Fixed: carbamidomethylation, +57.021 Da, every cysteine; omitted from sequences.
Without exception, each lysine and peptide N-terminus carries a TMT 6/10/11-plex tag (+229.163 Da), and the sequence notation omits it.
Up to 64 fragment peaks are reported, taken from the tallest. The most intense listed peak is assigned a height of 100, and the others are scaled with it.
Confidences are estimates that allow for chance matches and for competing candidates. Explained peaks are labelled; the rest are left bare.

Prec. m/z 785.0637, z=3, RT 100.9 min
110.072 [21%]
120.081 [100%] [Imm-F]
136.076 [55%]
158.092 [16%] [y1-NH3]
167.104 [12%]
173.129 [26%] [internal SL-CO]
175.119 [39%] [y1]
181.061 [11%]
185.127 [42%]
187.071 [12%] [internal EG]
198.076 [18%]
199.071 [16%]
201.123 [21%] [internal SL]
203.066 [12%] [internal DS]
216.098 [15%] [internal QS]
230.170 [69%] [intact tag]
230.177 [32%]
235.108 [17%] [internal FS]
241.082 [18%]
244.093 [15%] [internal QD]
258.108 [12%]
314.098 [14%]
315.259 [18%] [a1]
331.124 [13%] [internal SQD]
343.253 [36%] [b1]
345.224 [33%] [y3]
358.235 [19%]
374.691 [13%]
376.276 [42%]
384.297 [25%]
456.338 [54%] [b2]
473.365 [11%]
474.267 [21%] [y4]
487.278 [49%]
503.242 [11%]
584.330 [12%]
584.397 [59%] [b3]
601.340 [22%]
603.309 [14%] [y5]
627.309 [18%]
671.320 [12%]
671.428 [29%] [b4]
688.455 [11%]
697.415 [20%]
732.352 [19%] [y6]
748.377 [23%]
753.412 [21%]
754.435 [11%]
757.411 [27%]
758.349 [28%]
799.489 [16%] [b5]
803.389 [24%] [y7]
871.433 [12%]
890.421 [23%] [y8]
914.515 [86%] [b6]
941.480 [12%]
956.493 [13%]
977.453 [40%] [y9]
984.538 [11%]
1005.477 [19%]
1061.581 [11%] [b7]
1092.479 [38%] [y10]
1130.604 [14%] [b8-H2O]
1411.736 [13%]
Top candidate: ILQSQDFSLDSSAEEEGLR (99%)
Mods: only the fixed ones | Formula: C97[13C]4H162N25[15N]O38 | Monoisotopic mass: 2352.1648 Da | Precursor mass error: +1.9 ppm | Matched intensity: 56% | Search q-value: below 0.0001 | Protein match: EEIG family member 2 (EEIG2, Q5T8I3) | Residues: 310-328 | Organism: Homo sapiens | Observed mass: 2352.169 Da

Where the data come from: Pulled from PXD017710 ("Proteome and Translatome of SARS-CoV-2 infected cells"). The sample comes from Homo sapiens. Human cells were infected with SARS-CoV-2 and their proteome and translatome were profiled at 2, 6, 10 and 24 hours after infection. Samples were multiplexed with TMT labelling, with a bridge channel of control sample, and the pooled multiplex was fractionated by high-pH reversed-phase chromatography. Sample conditions: run type: fraction series; material: cells; fraction: 2. The enzyme used for digestion was trypsin. Instrument: Q Exactive HF; fragmentation: HCD.